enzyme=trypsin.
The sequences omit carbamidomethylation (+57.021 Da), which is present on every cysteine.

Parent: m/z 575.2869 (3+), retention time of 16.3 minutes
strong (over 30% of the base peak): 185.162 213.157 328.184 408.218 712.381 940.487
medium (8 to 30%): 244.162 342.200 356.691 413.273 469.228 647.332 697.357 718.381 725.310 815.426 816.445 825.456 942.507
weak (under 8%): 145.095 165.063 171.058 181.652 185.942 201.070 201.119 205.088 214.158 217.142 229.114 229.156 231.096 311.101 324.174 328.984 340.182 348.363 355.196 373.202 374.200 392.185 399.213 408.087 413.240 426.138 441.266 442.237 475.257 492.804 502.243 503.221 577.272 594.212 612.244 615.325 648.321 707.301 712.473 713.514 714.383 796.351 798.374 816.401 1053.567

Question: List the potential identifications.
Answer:
1. M[Oxidation]YDSVLALPAATQATR (99%)

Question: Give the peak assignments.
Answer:
* 311.101 = b(2)
* 324.174 = y(6)++
* 399.213 = y(8)-H2O++
* 408.218 = y(8)++
* 426.138 = b(3)
* 475.257 = y(4)
* 594.212 = b(5)-H2O
* 612.244 = b(5)
* 647.332 = y(6)
* 707.301 = b(6)-H2O
* 718.381 = y(7)
* 725.310 = b(6)
* 796.351 = b(7)
* 815.426 = y(8)

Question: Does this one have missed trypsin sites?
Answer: There are none.